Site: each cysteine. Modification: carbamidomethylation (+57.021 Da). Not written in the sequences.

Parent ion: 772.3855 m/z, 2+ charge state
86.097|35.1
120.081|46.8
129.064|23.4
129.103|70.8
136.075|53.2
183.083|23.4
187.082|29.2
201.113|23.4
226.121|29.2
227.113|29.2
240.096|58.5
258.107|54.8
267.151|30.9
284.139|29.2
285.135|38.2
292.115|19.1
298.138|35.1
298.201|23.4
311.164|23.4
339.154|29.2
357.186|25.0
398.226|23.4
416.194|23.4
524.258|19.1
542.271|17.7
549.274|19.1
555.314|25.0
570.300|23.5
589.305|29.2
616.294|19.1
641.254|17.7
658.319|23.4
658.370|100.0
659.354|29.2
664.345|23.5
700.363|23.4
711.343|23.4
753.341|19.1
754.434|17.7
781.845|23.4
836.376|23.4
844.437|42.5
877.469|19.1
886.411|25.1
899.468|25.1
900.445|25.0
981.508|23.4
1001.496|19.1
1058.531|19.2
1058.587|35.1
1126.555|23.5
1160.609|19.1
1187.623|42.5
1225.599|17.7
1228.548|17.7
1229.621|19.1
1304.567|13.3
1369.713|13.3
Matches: {"EQVETLWPWIDK": 0.90}
Elemental formula: C73H106N16O21 | Mass error: -10.0 ppm | Taxon: Homo sapiens | Observed mass: 1542.756 Da | Order not fixed by the main ion series: E1-Q2, T5-L6, P8-K12
Ion assignments:
y5: 658.370
y6: 844.437
y8: 1058.587
y9: 1187.623
b2: 258.107
b3: 357.186
b6: 700.363
y1-H2O: 129.103
b2-H2O: 240.096
imm(L/I): 86.097

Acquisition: This sample is of Homo sapiens origin. Deep one-shot shotgun proteome profiling of an adult human dermal fibroblast cell line using a two-meter monolithic silica C18 capillary column without prefractionation. Triplicate measurements were merged to build a customised protein database for a project on iPS cells. Proteolytic enzyme: trypsin. The experiment used TripleTOF 5600 as its mass spectrometer.